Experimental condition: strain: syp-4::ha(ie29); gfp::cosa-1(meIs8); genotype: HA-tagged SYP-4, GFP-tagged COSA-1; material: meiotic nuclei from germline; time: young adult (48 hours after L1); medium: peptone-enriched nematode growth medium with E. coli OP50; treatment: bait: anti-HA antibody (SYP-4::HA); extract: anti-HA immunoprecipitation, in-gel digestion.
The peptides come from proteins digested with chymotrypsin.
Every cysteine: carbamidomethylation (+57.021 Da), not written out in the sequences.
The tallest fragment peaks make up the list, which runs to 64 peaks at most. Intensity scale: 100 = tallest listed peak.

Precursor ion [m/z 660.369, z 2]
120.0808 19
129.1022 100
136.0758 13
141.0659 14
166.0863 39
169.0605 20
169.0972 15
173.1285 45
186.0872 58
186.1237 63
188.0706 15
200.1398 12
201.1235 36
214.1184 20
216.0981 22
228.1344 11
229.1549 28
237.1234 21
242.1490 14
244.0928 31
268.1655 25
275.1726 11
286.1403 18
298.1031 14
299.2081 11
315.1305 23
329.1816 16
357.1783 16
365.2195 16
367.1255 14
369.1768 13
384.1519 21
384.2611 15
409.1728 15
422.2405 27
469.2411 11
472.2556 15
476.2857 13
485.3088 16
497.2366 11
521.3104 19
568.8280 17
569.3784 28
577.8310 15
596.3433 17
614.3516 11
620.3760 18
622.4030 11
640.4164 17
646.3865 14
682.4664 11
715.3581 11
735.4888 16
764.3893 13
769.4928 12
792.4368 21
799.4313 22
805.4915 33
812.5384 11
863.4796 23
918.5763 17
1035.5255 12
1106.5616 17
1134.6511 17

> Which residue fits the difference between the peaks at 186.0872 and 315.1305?
It works out to 129.0433, which fits glutamate (E) (residue mass 129.0426).

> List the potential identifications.
ANESLGKVVGKAF 0.99

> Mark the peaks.
imm. F at 120.0808, y1 at 166.0863, b2-NH3 at 169.0605, b2 at 186.0872, y2 at 237.1234, b3-NH3 at 298.1031, internal LGK at 299.2081, b3 at 315.1305, y3 at 365.2195, b4-H2O at 384.1519, internal GKVV at 384.2611, y4 at 422.2405, b5-H2O at 497.2366, y5 at 521.3104, b12-H2O++ at 568.8280, b12++ at 577.8310, y6 at 620.3760, b8 at 799.4313, y8 at 805.4915, y9 at 918.5763, y11 at 1134.6511